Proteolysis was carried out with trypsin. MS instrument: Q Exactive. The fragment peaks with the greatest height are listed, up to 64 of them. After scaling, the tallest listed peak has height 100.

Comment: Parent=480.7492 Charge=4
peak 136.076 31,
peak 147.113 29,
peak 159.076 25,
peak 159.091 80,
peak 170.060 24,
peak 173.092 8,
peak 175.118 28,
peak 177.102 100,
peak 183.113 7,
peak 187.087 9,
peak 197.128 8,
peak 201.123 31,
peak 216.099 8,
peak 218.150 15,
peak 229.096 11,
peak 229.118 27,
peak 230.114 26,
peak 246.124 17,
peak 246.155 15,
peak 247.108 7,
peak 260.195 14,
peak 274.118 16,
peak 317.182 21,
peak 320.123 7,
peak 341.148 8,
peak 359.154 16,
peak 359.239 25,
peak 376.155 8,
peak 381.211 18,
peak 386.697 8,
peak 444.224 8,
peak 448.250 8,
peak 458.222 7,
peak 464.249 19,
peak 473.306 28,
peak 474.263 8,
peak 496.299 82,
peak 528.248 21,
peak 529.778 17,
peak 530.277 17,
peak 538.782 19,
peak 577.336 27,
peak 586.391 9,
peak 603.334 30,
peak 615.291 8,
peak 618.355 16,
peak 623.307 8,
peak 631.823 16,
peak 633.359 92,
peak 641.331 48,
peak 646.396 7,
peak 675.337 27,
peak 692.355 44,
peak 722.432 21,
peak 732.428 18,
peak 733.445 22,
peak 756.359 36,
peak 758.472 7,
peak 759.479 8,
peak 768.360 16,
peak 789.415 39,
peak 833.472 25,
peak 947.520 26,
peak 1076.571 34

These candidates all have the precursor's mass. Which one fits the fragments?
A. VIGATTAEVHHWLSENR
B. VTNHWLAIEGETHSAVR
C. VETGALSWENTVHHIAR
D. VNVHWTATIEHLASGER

VETGALSWENTVHHIAR, option C. Counting the matched b and y ions gives 1 for A, 2 for B, 16 for C and 1 for D.

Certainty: 99%
Marked peaks: 633.359 is y5 | 496.299 is y4 | 159.091 is imm(W) | 1076.571 is y9 | 201.123 is a2 | 175.118 is y1 | 675.337 is y11²⁺ | 229.118 is b2 | 230.114 is internal-TGA | 947.520 is y8 | 833.472 is y7 | 159.076 is internal-TG | 359.239 is y3 | 317.182 is y5²⁺ | 538.782 is y9²⁺ | 732.428 is y6 | 246.124 is internal-SW-CO | 530.277 is y9-NH3²⁺ | 529.778 is y9-H2O²⁺ | 359.154 is internal-ETGA | 631.823 is y10²⁺ | 274.118 is internal-SW | 246.155 is y2 | 474.263 is y8²⁺ | 216.099 is internal-NT | 623.307 is y10-NH3²⁺ | 458.222 is b5